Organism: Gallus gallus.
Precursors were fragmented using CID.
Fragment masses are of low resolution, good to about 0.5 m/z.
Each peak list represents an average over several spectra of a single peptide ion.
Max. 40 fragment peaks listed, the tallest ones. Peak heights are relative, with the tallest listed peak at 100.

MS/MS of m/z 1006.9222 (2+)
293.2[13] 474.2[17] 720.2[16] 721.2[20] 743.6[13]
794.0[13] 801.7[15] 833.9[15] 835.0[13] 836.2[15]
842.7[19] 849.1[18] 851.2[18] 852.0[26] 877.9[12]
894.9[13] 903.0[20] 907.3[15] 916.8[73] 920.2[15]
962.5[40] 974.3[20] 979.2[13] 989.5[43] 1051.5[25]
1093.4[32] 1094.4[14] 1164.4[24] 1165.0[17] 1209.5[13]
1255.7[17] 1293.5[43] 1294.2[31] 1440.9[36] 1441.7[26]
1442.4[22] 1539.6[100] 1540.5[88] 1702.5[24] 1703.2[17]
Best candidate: SFEAGHDAFMAEFVYEY, firm, 99%
Chemical formula: C94H121N19O29S
Theoretical neutral mass: 2011.8298 Da
Cleavages seen: 7 of 16
Identified fragments: 293.2 = y2-H2O | 474.2 = y3 or b5-H2O | 720.2 = y5 | 849.1 = y6 | 852.0 = b15²⁺ | 916.8 = b16²⁺ | 920.2 = y7 | 962.5 = b9 | 1051.5 = y8 | 1093.4 = b10 | 1094.4 = b10 iso1 | 1164.4 = b11 | 1293.5 = b12 | 1539.6 = b14 | 1540.5 = b14 iso1 | 1702.5 = b15